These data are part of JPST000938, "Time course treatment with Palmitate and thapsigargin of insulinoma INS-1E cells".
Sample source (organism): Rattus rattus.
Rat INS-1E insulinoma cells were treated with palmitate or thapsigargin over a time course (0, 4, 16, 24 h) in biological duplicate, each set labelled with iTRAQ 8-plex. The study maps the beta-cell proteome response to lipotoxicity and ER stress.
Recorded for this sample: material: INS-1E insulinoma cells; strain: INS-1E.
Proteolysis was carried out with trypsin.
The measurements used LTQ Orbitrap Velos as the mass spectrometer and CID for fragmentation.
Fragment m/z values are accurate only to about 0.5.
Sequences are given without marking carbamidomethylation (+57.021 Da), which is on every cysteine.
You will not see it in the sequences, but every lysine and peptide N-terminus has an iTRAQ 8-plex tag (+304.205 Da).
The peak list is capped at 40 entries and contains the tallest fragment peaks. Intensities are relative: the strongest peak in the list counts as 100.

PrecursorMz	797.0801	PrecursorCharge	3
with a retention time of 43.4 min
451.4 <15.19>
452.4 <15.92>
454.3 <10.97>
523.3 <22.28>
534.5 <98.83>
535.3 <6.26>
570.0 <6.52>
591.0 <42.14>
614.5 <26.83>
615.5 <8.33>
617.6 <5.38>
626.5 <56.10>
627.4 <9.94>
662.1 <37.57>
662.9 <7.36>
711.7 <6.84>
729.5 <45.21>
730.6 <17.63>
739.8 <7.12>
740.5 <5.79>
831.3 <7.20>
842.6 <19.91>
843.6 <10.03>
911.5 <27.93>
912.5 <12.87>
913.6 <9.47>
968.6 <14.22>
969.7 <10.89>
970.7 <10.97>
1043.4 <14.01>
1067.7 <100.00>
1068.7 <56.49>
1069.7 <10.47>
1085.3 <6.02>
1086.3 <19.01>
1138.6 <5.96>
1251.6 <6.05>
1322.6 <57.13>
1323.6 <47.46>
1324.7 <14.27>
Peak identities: 451.4 -> y1 +K, 614.5 -> y2 +Y, 729.5 -> y3 +D, 842.6 -> y4 +L, 913.6 -> y5 +A, 970.7 -> y6 +G, 1067.7 -> y7 +P, 534.5 -> y7^2, 1138.6 -> y8 +A, 570.0 -> y8^2, 711.7 -> y11^2 +PDA, 739.8 -> y12^2 +G, 452.4 -> b1 +M[Oxidation], 523.3 -> b2 +A, 911.5 -> b5 +PYQ, 968.6 -> b6 +G, 591.0 -> b8^2 +PD, 1251.6 -> b9 +A, 626.5 -> b9^2, 1322.6 -> b10 +A, 662.1 -> b10^2, 831.3 -> b14^2, 617.6 -> b9-18^2, 615.5 -> y2 13C, 730.6 -> y3 13C, 843.6 -> y4 13C, 912.5 -> b5 13C, 1068.7 -> y7 13C, 1323.6 -> b10 13C
Suggested sequence: M[Oxidation]APYQGPDAAPGALDYK
How sure: 0.99
Modifications: oxidation on M1
Elemental formula: C93[13C]14H165N25[15N]2O32S
Observed mass: 2388.218 Da